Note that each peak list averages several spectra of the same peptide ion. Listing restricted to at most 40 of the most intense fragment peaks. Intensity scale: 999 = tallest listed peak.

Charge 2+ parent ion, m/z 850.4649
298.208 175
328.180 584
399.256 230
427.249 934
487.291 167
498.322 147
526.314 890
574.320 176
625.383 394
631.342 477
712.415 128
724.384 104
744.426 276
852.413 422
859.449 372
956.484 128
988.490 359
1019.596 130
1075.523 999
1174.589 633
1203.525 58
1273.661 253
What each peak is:
- 487.291: y5
- 574.320: y6
- 631.342: y7
- 744.426: y8
- 859.449: y9
- 988.490: y10
- 1075.523: y11
- 1174.589: y12
- 1273.661: y13
- 328.180: b3
- 427.249: b4
- 526.314: b5
- 625.383: b6
- 712.415: b7
- 956.484: b9
- 399.256: a4
- 498.322: a5
- 298.208: int(VVV)
Best match: VEVVVVSEDLGSAGALR (high)
Modified residues: none
Calculated mass: 1698.9152 Da
Share of listed intensity explained: 91%
Stretches of unproven order: V1-V3, A13-R17

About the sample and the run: Biological source: Zea mays. The technique used to fragment the peptides was CID.